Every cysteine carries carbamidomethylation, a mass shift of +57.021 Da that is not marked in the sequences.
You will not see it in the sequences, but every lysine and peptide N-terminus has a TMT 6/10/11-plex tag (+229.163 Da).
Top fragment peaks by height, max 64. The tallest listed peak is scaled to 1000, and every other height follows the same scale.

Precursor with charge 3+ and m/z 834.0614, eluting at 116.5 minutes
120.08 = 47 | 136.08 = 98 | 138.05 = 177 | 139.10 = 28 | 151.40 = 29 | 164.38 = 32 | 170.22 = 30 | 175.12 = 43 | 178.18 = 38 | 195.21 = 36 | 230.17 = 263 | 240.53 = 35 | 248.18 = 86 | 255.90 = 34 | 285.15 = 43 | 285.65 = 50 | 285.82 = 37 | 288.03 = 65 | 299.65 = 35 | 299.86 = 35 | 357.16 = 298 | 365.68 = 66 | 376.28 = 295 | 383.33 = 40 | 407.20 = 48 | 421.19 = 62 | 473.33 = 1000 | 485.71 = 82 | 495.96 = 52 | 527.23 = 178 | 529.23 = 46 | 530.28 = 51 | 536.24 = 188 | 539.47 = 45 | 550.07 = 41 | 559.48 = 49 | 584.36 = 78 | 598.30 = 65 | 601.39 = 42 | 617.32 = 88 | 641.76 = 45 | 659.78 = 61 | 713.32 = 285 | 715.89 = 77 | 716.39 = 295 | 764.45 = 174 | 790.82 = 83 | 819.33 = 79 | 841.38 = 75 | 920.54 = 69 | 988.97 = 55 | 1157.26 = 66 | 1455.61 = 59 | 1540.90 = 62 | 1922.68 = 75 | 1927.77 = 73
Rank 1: ACHDQETCSFDGVYQPK 99%
Mods: only the fixed ones
Calculated mass: 2499.1564 Da
Precursor error: +2.4 ppm
Intensity explained: 63%
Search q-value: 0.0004
From protein: Ectonucleoside triphosphate diphosphohydrolase 3 (ENTPD3, O75355)
Protein's organism: Homo sapiens
Precursor neutral mass: 2499.162 Da
Stretches of unproven order: A1-H3, C8-S9, F10-D11
Explained peaks: 376.28 is y1, 473.33 is y2, 601.39 is y3, 764.45 is y4, 920.54 is y6, 598.30 is b3, 299.65 is b3++, 713.32 is b4, 357.16 is b4++, 841.38 is b5, 421.19 is b5++, 485.71 is b6++, 536.24 is b7++, 659.78 is b9++, 790.82 is b11++, 819.33 is b12++, 584.36 is y3-NH3, 527.23 is b7-H2O++, 120.08 is imm. F, 136.08 is imm. Y, 230.17 is whole tag

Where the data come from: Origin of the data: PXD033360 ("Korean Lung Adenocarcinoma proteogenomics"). This one is from Homo sapiens. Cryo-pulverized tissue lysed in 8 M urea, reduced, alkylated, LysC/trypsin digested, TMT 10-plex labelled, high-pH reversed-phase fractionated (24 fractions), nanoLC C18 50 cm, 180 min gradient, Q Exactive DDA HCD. Conditions of this sample: material: lung tissue; clinical group: never-smoker lung adenocarcinoma without EGFR or ALK alteration; extract: tryptic peptides, high-pH reversed-phase fraction, global proteome; fraction: 24. Enzyme used for proteolysis: trypsin. Acquisition details: instrument Q Exactive, fragmentation HCD.